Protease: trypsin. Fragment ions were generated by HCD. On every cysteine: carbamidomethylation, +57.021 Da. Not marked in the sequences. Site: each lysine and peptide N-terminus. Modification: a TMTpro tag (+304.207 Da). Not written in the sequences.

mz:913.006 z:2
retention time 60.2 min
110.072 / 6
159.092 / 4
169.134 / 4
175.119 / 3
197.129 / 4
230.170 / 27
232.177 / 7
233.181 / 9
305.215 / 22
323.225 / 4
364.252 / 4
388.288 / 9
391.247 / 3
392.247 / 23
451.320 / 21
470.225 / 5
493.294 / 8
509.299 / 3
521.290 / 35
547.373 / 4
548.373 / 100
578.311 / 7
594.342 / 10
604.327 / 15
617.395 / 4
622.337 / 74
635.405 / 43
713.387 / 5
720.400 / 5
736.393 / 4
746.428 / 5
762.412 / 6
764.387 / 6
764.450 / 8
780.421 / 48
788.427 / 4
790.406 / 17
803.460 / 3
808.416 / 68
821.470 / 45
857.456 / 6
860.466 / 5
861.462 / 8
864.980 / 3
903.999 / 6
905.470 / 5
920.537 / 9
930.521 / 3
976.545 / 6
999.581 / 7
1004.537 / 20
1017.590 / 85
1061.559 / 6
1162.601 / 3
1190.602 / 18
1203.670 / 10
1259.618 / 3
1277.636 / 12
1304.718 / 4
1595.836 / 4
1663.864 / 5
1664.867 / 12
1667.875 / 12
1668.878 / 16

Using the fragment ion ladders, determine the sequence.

For the precursor at m/z 913.006 in charge state 2+, the neutral mass is 1823.997 Da.

y fragments, read from the C-terminus, starting with one water and one proton (19.018):
y1 451.320: +432.302 = K(+304.21)
y2 548.373: +97.053 = P
y3 635.405: +87.032 = S
y4 764.450: +129.045 = E
y5 821.470: +57.020 = G
y6 920.537: +99.067 = V
y7 1017.590: +97.053 = P
y8 1203.670: +186.080 = W
y9 1304.718: +101.048 = T
Difference between MH+ and the last y ion: 520.29 = a gap consistent with D + T, or E + S, after taking off the terminal +304.21

b ladder as read from the N-terminus, with a proton (1.007) as the base:
b1 392.247: +391.240 = S with the terminal +304.21
b2 521.290: +129.043 = E
b3 622.337: +101.047 = T
b4 808.416: +186.079 = W
b5 905.470: +97.054 = P
b6 1004.537: +99.067 = V
b7 1061.559: +57.022 = G
b8 1190.602: +129.043 = E
b9 1277.636: +87.034 = S
From the final b ion to the full peptide (MH+, water subtracted): 529.36 = a gap consistent with K(+304.21) + P

The matched peptide reads SETWPVGESPK and has a calculated mass of 1823.991 Da.

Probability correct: 99%
Fragment assignments: 159.092 (W immonium) | 169.134 (internal PV-CO) | 197.129 (internal PV) | 305.215 (whole tag) | 364.252 (a1) | 392.247 (b1) | 451.320 (y1) | 470.225 (internal PVGES) | 493.294 (a2) | 509.299 (y7 2+) | 521.290 (b2) | 548.373 (y2) | 594.342 (a3) | 604.327 (b3-H2O) | 617.395 (y3-H2O) | 622.337 (b3) | 635.405 (y3) | 764.450 (y4) | 780.421 (a4) | 790.406 (b4-H2O) | 803.460 (y5-H2O) | 808.416 (b4) | 821.470 (y5) | 903.999 (p-H2O 2+) | 905.470 (b5) | 920.537 (y6) | 976.545 (a6) | 999.581 (y7-H2O) | 1004.537 (b6) | 1017.590 (y7) | 1061.559 (b7) | 1162.601 (a8) | 1190.602 (b8) | 1203.670 (y8) | 1259.618 (b9-H2O) | 1277.636 (b9) | 1304.718 (y9)